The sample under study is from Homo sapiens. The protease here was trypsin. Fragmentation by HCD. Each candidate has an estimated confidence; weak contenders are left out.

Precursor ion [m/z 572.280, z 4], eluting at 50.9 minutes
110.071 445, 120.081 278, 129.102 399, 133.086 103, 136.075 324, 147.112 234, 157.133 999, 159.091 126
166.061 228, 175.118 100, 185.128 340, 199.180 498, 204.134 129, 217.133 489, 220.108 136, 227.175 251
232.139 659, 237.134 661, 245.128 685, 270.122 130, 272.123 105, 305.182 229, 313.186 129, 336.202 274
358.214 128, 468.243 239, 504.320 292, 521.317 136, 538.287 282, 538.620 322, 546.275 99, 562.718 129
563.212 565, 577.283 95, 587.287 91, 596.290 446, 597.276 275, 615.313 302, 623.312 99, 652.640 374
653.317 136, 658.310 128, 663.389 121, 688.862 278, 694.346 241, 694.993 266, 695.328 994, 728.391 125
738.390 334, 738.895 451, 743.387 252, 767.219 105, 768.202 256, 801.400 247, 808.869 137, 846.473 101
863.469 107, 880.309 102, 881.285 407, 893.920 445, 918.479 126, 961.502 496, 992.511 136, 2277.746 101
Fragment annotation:
* 147.112 = y1
* 204.134 = y2
* 305.182 = y3
* 468.243 = y4
* 615.313 = y5
* 728.391 = y6
* 743.387 = y12^2
* 577.283 = y14^3
* 893.920 = y15^2
* 596.290 = y15^3
* 658.310 = y16^3
* 185.128 = b2
* 313.186 = b3
* 129.102 = y1-H2O
* 157.133 = a2
* 538.287 = int(RPFH)
* 587.287 = int(YLFY)
* 110.071 = Imm-H
* 120.081 = Imm-F
* 136.075 = Imm-Y
* 159.091 = Imm-W
Likeliest peptide: AIQWGEDGRPFHYLFYTGK via the M+1 peak
Certainty: very likely, 85%
Competing matches: another sequence or form - long shot, 15%
PTMs: none
Formula: C109H149N27O28
Theoretical neutral mass: 2284.1065 Da
Explained intensity: 34%
Measured neutral mass: 2285.091 Da (M+1 peak)
Residues whose order the peaks leave open: A1-I2, E6-D7, G8-Y13